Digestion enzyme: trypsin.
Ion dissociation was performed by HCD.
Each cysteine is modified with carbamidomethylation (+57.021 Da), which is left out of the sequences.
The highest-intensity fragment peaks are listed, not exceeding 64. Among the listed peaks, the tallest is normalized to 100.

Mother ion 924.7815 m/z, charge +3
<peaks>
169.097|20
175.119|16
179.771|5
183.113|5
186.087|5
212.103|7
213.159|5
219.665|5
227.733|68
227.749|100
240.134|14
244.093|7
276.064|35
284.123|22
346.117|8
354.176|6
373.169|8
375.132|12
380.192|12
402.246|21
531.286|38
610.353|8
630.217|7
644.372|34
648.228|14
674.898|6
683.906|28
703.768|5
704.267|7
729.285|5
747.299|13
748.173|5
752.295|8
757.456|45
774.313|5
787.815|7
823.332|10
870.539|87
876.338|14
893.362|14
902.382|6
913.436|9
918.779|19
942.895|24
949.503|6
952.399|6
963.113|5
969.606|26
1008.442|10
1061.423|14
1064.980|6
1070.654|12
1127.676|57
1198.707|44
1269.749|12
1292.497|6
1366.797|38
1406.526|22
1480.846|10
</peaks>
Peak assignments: 175.119 y1, 402.246 y3, 531.286 y4, 644.372 y5, 757.456 y6, 870.539 y7, 969.606 y8, 1070.654 y9, 1127.676 y10, 1198.707 y11, 1269.749 y12, 1366.797 y13, 683.906 y13++, 1480.846 y14, 276.064 b2, 375.132 b3, 648.228 b6, 747.299 b7, 876.338 b8, 1061.423 b10, 1292.497 b12, 1406.526 b13, 674.898 y13-H2O++, 630.217 b6-H2O, 729.285 b7-H2O, 918.779 precursor-H2O+++, 169.097 internal-PA, 186.087 internal-NA, 212.103 internal-NP, 213.159 internal-VI, 240.134 internal-PAA, 244.093 internal-EN, 346.117 internal-NAC, 354.176 internal-ANPA, 373.169 internal-VGSE
Top hit: DCVGSEVENACANPAAGTVILLENLR - confident
Mods: only the fixed ones | Calculated mass: 2771.3218 Da | Backbone bonds with an ion: 19 of 25 | Order not fixed by the main ion series: D1-C2, G4-E6, N9-A10, C11-A12, N24-L25